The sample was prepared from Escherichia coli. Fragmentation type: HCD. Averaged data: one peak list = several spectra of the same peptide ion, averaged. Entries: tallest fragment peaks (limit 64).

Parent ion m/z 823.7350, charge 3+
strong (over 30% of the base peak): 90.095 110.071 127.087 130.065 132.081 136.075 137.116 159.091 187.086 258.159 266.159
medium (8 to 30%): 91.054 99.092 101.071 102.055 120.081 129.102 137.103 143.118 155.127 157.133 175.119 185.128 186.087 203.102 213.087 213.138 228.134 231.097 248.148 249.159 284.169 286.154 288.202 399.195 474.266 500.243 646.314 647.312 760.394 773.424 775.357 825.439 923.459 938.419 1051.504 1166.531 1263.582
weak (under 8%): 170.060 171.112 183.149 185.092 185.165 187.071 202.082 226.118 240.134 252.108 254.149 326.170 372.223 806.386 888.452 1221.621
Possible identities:
1) VWTESEK[+8.0142]NHEAGGIYLFTDEK[+8.0142] - 90%
PTMs: a heavy SILAC label on K7 and a heavy SILAC label on K21 | Monoisotopic mass: 2468.1831 Da | From protein: Putative monooxygenase YdhR (ydhR, P0ACX3) | Location: 40-60 | Organism: Escherichia coli | Order not fixed by the main ion series: V1-W2, T3-E10, A11-I14
Assignments: 159.091 is immonium W, 137.116 is y1-H2O, 136.075 is immonium Y, 258.159 is a2, 266.159 is y2-H2O, 110.071 is immonium H, 120.081 is immonium F, 647.312 is y5, 284.169 is y2, 500.243 is y4, 286.154 is b2, 155.127 is y1, 399.195 is y3, 760.394 is y6, 923.459 is y7, 102.055 is immonium E, 228.134 is int. GGI, 186.087 is int. AGG, 1221.621 is y11